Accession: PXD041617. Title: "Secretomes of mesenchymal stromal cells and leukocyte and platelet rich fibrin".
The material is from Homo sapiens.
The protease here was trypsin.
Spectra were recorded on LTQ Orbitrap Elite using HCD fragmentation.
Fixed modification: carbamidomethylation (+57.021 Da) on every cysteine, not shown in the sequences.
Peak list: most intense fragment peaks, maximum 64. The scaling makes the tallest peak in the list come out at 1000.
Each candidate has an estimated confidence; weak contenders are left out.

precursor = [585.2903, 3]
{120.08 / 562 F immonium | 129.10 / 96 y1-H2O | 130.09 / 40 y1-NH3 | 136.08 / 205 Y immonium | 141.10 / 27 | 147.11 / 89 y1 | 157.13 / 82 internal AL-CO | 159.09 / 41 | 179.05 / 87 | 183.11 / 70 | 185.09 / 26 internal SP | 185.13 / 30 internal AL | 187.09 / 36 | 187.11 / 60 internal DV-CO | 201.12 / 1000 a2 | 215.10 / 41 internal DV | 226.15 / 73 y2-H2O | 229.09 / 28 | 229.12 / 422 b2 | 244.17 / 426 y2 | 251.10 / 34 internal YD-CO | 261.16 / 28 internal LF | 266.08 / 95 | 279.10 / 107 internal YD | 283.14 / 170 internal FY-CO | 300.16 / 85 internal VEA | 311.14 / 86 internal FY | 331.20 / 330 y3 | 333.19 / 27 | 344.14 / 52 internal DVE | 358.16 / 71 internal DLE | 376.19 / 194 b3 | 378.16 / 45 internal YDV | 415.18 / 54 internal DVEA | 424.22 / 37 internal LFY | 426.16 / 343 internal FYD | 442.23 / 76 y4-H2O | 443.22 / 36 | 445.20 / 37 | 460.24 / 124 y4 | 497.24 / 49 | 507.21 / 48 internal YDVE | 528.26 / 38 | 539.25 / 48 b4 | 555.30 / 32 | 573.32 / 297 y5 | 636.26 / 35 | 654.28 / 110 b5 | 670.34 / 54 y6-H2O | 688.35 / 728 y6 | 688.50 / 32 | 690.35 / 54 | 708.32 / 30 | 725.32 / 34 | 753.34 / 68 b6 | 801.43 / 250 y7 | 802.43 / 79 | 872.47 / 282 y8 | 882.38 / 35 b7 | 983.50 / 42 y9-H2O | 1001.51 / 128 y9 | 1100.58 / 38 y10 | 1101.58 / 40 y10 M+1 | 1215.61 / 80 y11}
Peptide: DLFYDVEALDLESPK
ID confidence: 99%
Could also be: n/a
Modifications: none
Elemental formula: C80H120N16O28
Calculated monoisotopic mass: 1752.8458 Da
Error: +1.9 ppm
Explained intensity: 89%
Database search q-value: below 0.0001
Protein match: Histidine-rich glycoprotein (HRG, P04196)
Residues: 221-235
Observed mass: 1752.849 Da
Order not shown by the fragments: D1-L2